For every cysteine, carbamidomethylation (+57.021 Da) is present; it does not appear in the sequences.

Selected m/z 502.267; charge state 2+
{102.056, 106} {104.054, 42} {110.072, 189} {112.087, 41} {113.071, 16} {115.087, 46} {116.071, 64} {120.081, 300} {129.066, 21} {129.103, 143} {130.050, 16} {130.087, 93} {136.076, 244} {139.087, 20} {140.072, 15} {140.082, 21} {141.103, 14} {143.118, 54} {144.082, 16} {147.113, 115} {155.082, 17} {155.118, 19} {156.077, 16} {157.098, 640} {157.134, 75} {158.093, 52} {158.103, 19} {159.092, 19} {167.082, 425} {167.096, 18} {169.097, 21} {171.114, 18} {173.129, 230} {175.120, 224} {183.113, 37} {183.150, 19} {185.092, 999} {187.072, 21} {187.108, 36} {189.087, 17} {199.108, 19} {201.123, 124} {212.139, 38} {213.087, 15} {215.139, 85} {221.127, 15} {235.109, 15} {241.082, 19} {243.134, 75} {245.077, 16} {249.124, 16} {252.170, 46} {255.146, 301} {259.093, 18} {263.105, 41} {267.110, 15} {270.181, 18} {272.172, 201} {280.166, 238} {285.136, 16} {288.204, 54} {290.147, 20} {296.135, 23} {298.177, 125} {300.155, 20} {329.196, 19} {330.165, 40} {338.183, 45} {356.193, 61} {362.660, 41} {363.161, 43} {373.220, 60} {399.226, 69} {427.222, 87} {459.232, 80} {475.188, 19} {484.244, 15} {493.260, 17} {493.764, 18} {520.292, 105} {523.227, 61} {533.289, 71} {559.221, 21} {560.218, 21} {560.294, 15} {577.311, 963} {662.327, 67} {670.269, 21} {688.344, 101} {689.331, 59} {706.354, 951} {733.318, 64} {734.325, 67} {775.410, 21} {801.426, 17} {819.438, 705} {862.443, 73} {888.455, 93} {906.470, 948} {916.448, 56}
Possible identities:
1) PSIEGFTPR [0.99]
Modified residues: none; Calculated monoisotopic mass: 1002.5134 Da; Bond coverage: 8 of 8; Taxon: Homo sapiens; Neutral mass: 1002.519 Da
Peak identities: b2 (185.092), y5 (577.311), y6 (706.354), y8 (906.470), y7 (819.438), a2 (157.098), b2-H2O (167.082), y2-NH3 (255.146), F immonium (120.081), b3-H2O (280.166), int SI-CO (173.129), y1 (175.120), y2 (272.172), b3 (298.177), int SI (201.123), E immonium (102.056), y4 (520.292), y6-H2O (688.344), y8-H2O (888.455), b4 (427.222), int IE-CO (215.139), int IE (243.134), a4 (399.226), y3-NH3 (356.193), y3 (373.220), y6-NH3 (689.331), y1-NH3 (158.093), R-NH3 immonium (112.087), int SIE (330.165), int SI-H2O (183.113), int EG (187.072), int IEG (300.155), int TP (199.108), a2 13C (158.103), a3 (270.181), parent-H2O++ 13C (493.764), int TP-CO (171.114), parent-H2O++ (493.260), y7-H2O (801.426), int FT (249.124), int FT-CO (221.127), b5 (484.244)

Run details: Sample organism: Homo sapiens. Experimental condition: method: Q Exactive, LC-MS/MS. Fragmentation = HCD.